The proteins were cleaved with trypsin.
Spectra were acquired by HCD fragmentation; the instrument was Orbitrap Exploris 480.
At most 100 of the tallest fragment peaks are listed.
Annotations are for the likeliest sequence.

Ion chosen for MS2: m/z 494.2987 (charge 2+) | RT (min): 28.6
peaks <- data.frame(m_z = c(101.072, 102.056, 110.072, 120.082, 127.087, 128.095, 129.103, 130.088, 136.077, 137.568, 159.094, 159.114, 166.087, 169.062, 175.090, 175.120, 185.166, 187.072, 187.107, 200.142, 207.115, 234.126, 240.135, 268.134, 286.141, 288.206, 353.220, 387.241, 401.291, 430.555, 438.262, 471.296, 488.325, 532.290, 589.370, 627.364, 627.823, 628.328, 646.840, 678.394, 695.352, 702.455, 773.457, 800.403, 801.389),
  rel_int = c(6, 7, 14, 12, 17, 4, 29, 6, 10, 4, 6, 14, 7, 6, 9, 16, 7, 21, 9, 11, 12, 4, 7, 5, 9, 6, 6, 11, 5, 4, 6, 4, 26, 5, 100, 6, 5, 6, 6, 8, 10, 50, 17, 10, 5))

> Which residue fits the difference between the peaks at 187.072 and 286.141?
Observed difference: 99.069. Matching residue: valine (V). Residue mass: 99.068.

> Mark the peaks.
ion	m/z
y1	175.120
y2	288.206
y3	401.291
y4	488.325
y5	589.370
y6	702.455
b2	187.072
b3	286.141
y4-NH3	471.296
b2-H2O	169.062
b3-H2O	268.134
a1	102.056

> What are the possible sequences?
EGVITSLLR (0.99)

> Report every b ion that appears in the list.
b2 and b3.